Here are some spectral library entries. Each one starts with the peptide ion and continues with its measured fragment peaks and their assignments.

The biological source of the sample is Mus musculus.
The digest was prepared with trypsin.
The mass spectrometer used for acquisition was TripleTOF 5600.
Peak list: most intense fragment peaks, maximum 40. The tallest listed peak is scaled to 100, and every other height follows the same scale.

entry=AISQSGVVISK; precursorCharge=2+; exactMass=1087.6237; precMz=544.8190
# ProductMz, RA [%], ion
157.131, 33, a2
185.127, 13, b2
216.100, 11, 
234.144, 10, y2
244.124, 4, 
272.162, 4, b3
327.175, 3, 
343.202, 3, 
347.228, 9, y3
355.157, 3, 
357.176, 3, 
382.184, 3, 
400.213, 4, b4
441.202, 3, 
442.198, 3, 
443.747, 7, y9-H2O++
446.296, 10, y4
456.285, 5, 
509.297, 5, y10++
535.806, 6, precursor-H2O++
540.280, 6, 
558.291, 3, 
599.287, 3, 
602.383, 16, y6
643.378, 2, 
671.393, 6, 
689.417, 32, y7
709.871, 3, 
724.409, 4, b8-H2O
742.376, 3, 
775.432, 5, 
800.443, 8, y8-NH3
808.396, 3, 
817.467, 10, y8
855.497, 5, b9
869.477, 3, 
886.500, 4, y9-H2O
887.478, 14, y9-NH3
904.504, 100, 
904.512, 16, y9
Conf.: 99%

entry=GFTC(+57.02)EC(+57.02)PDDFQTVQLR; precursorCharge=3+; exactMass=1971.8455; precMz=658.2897
# ProductMz, RA [%], ion
120.082, 35, immonium F
175.117, 10, y1
177.105, 8, a2
205.097, 12, b2
262.089, 12, 
272.169, 8, 
288.188, 12, 
290.086, 11, 
306.141, 12, b3
328.114, 24, int PDD
329.149, 12, 
373.131, 8, 
391.156, 8, 
399.244, 8, 
416.263, 32, y3
448.166, 7, b4-H2O
450.111, 12, int C(+57.02)EC(+57.02)
488.150, 12, 
515.329, 39, y4
577.197, 7, b5-H2O
595.227, 8, b5
599.255, 7, 
603.247, 10, 
616.370, 100, y5
646.240, 7, 
709.399, 7, 
726.431, 8, y6-H2O
727.408, 30, y6-NH3
737.244, 15, b6-H2O
744.434, 47, y6
755.247, 12, b6
874.485, 7, y7-NH3
891.508, 19, y7
921.424, 7, 
1006.534, 8, y8
1082.354, 18, b9
1200.602, 10, y10-H2O
1218.595, 18, 
1218.615, 10, y10
1360.611, 7, y11-H2O
Conf.: 99%